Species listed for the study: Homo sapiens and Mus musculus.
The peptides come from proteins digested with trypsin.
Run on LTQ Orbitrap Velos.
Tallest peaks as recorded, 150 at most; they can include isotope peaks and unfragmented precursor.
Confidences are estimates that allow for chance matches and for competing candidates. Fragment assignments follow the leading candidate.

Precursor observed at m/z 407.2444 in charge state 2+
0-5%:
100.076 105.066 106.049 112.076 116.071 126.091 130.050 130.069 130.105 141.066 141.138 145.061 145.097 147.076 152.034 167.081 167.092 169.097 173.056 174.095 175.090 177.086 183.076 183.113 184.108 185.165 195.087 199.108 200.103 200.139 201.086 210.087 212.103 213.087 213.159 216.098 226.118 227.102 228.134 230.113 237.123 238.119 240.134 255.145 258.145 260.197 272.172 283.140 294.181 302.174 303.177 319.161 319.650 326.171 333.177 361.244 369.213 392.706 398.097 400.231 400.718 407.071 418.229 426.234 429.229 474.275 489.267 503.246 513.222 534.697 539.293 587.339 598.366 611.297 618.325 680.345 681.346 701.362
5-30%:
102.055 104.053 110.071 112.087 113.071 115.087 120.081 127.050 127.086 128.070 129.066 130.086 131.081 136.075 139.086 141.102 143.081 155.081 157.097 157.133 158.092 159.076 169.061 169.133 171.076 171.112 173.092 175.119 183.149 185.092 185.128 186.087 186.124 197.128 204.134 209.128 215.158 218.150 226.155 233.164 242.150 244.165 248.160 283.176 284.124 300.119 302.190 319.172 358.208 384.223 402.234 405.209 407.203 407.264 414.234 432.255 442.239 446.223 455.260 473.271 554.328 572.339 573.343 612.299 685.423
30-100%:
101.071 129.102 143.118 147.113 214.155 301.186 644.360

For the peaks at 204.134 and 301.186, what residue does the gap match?
Taking the difference yields 97.052, in agreement with proline (P), residue mass 97.053.

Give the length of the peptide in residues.
Residue count: 8.

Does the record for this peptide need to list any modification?
Yes, it carries carbamidomethylation on the N-terminus.

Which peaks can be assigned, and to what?
101.071 [a1], 129.066 [b1], 129.102 [y1-H2O], 130.086 [y1-NH3], 147.113 [y1], 186.124 [y2-H2O], 204.134 [y2], 214.155 [a2], 215.158 [a2 iso1], 228.134 [y5-H2O++], 242.150 [b2], 283.176 [y3-H2O], 301.186 [y3], 302.190 [y3 iso1], 369.213 [internal VATP], 384.223 [y4-H2O], 402.234 [y4], 455.260 [y5-H2O], 473.271 [y5], 474.275 [y5 iso1], 554.328 [y6-H2O], 572.339 [y6], 573.343 [y6 iso1], 685.423 [y7]

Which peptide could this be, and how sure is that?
{"[Carbamidomethyl]-ALVATPGK": "strong"}